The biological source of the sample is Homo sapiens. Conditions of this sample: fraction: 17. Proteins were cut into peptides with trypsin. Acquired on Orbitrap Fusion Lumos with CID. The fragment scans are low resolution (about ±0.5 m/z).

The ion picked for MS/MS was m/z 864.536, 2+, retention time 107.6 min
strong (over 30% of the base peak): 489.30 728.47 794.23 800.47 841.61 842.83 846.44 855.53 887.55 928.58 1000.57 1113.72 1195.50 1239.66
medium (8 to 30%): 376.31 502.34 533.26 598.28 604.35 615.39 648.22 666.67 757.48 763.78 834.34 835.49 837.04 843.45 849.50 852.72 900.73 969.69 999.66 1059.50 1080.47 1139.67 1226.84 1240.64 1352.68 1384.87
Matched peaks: {"376.31": "y1", "489.30": "y2", "604.35": "y3", "800.47": "y5", "887.55": "y6", "1000.57": "y7", "1113.72": "y8", "1226.84": "y9", "1384.87": "y11", "502.34": "b3", "615.39": "b4", "728.47": "b5", "841.61": "b6", "928.58": "b7", "1239.66": "b10", "1352.68": "b11", "598.28": "b4-NH3", "855.53": "precursor-H2O²⁺", "1240.64": "b10 13C"}
Call: (tmt)-NGTLILSPVDIK(tmt) (0.99)
Chemical formula: C73[13C]8H140N16[15N]2O22
Calculated mass: 1727.0599 Da
Bonds covered: 9 of 11
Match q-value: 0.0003
Protein match: 40S small subunit processome assembly factor 1 (FSAF1, Q8NDD1)